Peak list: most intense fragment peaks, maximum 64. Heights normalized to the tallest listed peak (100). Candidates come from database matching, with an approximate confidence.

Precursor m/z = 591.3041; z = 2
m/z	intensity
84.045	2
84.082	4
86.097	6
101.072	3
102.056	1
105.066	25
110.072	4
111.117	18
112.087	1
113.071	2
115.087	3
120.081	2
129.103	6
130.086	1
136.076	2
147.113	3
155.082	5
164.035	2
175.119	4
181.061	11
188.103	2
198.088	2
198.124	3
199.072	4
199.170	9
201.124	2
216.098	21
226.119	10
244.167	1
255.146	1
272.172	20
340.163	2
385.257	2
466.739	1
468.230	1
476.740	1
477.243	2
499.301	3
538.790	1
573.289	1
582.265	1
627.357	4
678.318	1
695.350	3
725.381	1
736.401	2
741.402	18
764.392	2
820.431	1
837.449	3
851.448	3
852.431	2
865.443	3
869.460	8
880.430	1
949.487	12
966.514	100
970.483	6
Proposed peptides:
  SQPQNQNIPR (prob. 99%)
Mods: none
Chemical formula: C48H80N18O17
Mass error: -1.0 ppm
Intensity explained: 64%
Bond coverage: 8 of 9
Neutral mass: 1180.594 Da
Order not shown by the fragments: S1-Q2
What each peak is:
966.514: y_8
216.098: b_2
272.172: y_2
741.402: y_6
949.487: y_8-NH3
226.119: internal QP
869.460: y_7
86.097: immonium L/I
199.072: b_2-NH3
175.119: y_1
627.357: y_5
198.124: internal QP-CO
499.301: y_4
101.072: immonium Q
695.350: internal PQNQNI
84.045: immonium Q-NH3
852.431: y_7-NH3
385.257: y_3
340.163: internal PQN
188.103: a_2
198.088: b_2-H2O
582.265: internal PQNQN
255.146: y_2-NH3
112.087: immonium R-NH3

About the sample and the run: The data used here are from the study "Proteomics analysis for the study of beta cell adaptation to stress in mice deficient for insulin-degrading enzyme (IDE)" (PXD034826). The sample originates from Mus musculus. Recorded for this sample: strain: NOD; material: pancreatic islets. Digestion of the proteins employed trypsin. Acquisition instrument: timsTOF. Fragments with a clear isotope pattern were recalculated as singly charged ions.